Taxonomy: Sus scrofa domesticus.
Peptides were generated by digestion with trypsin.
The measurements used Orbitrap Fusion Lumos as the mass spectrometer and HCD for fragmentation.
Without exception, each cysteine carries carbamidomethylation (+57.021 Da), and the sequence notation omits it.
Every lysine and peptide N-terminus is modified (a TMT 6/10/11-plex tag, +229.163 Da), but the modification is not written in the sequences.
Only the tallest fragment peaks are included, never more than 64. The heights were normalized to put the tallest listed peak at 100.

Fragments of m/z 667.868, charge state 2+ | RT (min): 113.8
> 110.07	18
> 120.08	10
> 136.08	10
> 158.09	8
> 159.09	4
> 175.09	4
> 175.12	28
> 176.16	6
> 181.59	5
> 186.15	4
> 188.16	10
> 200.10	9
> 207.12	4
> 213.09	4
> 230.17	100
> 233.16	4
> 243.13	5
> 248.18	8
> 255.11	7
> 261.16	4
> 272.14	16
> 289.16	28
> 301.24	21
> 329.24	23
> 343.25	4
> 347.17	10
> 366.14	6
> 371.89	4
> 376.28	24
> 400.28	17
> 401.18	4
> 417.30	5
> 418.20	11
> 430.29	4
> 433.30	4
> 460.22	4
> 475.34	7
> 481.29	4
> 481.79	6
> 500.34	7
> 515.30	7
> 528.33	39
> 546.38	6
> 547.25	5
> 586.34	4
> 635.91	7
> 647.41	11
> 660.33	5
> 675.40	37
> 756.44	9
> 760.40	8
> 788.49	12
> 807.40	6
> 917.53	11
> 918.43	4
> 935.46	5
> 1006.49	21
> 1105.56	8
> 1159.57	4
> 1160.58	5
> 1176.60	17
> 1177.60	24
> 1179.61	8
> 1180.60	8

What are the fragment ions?
y1 at 175.12 | y2 at 289.16 | y3 at 418.20 | y4 at 547.25 | y5 at 660.33 | y6 at 807.40 | y7 at 935.46 | y8 at 1006.49 | b1 at 329.24 | b2 at 400.28 | b3 at 528.33 | b4 at 675.40 | b5 at 788.49 | b6 at 917.53 | y1-NH3 at 158.09 | y2-NH3 at 272.14 | y3-NH3 at 401.18 | y7-NH3 at 918.43 | a1 at 301.24 | a3 at 500.34 | a4 at 647.41 | AQ internal at 200.10 | FL-CO internal at 233.16 | LE internal at 243.13 | FL internal at 261.16 | AQF internal at 347.17 | immonium F at 120.08 | tag ion at 230.17

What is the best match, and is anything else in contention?
VAQFLEENR 0.99

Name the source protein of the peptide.
single-stranded DNA cytosine deaminase (A0A8D1IQ49), residues 170 to 178 (shared; other genes: 26).

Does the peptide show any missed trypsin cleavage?
No site was missed.

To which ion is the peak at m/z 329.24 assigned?
At m/z 329.24 the ion is b1, which denotes the first residue (V), charge 1+.